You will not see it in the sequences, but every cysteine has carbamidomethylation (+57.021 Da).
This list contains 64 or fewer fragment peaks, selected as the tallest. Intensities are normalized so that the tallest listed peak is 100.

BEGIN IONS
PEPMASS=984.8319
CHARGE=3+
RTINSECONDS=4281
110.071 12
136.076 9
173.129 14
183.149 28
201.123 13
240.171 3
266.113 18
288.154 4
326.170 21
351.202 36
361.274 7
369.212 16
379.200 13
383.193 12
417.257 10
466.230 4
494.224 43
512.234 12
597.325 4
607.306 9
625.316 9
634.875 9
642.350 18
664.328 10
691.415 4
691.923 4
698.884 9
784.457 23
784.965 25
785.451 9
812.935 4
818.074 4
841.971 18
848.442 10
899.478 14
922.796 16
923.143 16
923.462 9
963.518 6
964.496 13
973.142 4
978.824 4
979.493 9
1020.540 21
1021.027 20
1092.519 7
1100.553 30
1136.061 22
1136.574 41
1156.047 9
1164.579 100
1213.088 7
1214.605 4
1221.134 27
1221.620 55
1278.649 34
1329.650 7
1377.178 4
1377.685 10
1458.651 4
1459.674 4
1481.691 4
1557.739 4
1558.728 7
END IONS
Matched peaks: 963.518 [y16++], 1020.540 [y17++ +N], 1100.553 [y18++ +C], 1136.061 [y19++ +A], 1164.579 [y20++ +G], 1221.134 [y21++ +L], 1278.649 [y22++ +D], 512.234 [b5], 625.316 [b6 +L], 266.113 [b3-H2O], 379.200 [b4-H2O], 494.224 [b5-H2O], 607.306 [b6-H2O], 664.328 [b7-H2O], 978.824 [p-H2O+++], 326.170 [internal PID], 383.193 [internal GPID]
Peptide call: EGPIDLGACNQ[Deamidated]DDWISAVRPVIEKRI (confidence 0.80); else EGPIDLGACN[Deamidated]QDDWISAVRPVIEKRI (confidence 0.05)
Positional isomers that this scan does not fully resolve.
From protein: Ubiquitin carboxyl-terminal hydrolase isozyme L5 (UCHL5, Q9Y5K5); Organism: Homo sapiens; Neutral mass: 2951.474 Da

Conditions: This one is from Homo sapiens. Conditions of this sample: extract: diGly (K-epsilon-GG) ubiquitin remnant enrichment; method: triplex SILAC (light/medium/heavy), basic reversed-phase fractionation, Q Exactive; silac mix: light DMSO, medium lenalidomide 1 uM, heavy lenalidomide 10 uM; fraction: 6. The peptide ions were fragmented by HCD.